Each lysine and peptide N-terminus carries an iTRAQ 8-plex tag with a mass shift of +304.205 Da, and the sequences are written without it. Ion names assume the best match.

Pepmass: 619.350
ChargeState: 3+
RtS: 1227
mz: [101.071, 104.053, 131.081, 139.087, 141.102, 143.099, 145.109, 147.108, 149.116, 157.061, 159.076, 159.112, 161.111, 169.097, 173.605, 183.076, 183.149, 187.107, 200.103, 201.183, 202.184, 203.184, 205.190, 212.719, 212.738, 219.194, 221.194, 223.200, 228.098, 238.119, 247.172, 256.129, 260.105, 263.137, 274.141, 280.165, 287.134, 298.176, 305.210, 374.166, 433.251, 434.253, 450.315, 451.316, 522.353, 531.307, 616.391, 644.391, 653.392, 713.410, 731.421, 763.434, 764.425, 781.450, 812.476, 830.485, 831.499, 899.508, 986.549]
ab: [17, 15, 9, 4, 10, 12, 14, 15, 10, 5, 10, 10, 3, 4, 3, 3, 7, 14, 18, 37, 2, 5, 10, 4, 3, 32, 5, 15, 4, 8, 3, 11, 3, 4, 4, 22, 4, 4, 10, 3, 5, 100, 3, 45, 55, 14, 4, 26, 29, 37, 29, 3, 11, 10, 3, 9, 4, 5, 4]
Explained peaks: immonium Q (101.071), immonium M (104.053), int. SA-CO (131.081), int. SA (159.076), int. SV-CO (159.112), int. SV-H2O (169.097), int. SV (187.107), int. AQ (200.103), int. SVS-H2O (256.129), int. QM (260.105), int. SVS (274.141), int. PIS-H2O (280.165), int. SAQ (287.134), int. PIS (298.176), tag ion (305.210), int. SSAQ (374.166), b1 (434.253), y1 (451.316), y2 (522.353), b2 (531.307), a3 (616.391), b3 (644.391), y3 (653.392), b4-H2O (713.410), b4 (731.421), y4-NH3 (764.425), y4 (781.450), b5-H2O (812.476), b5 (830.485), b6-H2O (899.508), b7-H2O (986.549)
Call: EPISVSSAQMAK [99%]
Modified residues: only the fixed ones | Calculated mass: 1855.0335 Da | Intensity explained: 70% | Backbone bonds with an ion: 9 of 11 | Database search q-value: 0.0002 | From protein: Carbonic anhydrase (A0A3Q1FGY0) | Organism: Acanthochromis polyacanthus | Measured neutral mass: 1855.028 Da | Residues whose order the peaks leave open: S6-A8

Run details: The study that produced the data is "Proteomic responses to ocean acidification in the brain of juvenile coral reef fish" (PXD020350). The material is from Acanthochromis polyacanthus. The digestion used trypsin. Acquired on Q Exactive HF.